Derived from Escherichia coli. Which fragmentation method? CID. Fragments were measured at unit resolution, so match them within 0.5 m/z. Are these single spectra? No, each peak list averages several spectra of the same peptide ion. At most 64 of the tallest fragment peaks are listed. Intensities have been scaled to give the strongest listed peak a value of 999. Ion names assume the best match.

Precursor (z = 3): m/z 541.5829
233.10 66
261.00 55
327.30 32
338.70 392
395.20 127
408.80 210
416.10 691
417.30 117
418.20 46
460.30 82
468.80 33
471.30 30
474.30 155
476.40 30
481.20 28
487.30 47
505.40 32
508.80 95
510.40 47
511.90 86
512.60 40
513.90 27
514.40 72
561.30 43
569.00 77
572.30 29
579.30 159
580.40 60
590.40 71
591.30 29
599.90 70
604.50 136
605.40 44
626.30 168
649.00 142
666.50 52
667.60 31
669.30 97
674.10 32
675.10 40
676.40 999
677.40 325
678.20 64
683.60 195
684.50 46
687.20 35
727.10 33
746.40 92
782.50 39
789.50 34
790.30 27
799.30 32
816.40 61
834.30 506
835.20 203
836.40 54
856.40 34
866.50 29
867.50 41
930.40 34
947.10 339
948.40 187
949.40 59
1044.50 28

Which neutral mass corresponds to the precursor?
The expression (m/z − 1.00728) × 3 evaluates to 1621.727 Da.

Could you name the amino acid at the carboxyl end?
R, arginine.

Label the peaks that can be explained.
416.10: y4; 579.30: y5 +Y; 676.40: y6 +P; 338.70: y6++; 789.50: y7 +L; 395.20: y7++; 468.80: y8++ +M[Oxidation]; 569.00: y10++ +LS; 649.00: y11++ +C[Carbamidomethyl]; 327.30: b2 +YY; 487.30: b3 +C[Carbamidomethyl]; 834.30: b6 +LSM[Oxidation]; 947.10: b7 +L; 474.30: b7++; 1044.50: b8 +P; 604.50: b9++ +Y; 561.30: y5-H2O; 669.30: b5-H2O; 408.80: b6-H2O++; 417.30: y4 13C; 580.40: y5 13C; 677.40: y6 13C; 835.20: b6 13C

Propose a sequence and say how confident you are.
  YYC[Carbamidomethyl]LSM[Oxidation]LPYPSGR	0.99